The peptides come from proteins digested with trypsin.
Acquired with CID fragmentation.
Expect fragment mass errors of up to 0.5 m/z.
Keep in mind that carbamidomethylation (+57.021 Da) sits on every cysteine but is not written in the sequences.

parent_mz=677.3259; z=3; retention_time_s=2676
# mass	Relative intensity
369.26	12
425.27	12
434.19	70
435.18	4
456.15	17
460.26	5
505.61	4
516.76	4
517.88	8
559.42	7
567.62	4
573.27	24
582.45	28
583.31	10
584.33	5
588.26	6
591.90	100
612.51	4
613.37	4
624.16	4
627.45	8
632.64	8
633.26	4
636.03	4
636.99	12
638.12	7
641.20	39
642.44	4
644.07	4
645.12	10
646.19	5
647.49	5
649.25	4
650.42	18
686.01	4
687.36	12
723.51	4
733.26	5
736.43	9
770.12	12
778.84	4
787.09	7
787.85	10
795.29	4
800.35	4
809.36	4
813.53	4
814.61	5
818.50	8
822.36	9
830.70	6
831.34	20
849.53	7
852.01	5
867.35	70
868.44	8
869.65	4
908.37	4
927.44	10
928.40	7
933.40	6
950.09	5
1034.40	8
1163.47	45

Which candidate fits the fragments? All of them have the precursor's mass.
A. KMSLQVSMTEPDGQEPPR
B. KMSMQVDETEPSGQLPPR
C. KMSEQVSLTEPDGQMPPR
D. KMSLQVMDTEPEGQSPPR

D.

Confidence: firm
Peak identities:
y8++: 434.19
y8+: 867.35
b10+: 1163.47
y6+: 641.20
b10++: 582.45
b10-H2O++: 573.27
b15++: 831.34
y4+: 456.15
b6+: 687.36
y3+: 369.26
b14++: 787.85
b15-H2O++: 822.36
b9++: 517.88
b9+: 1034.40
b7+: 818.50
y8+ M+1: 868.44
b8+: 933.40
b5+: 588.26
b4+: 460.26
b7-H2O+: 800.35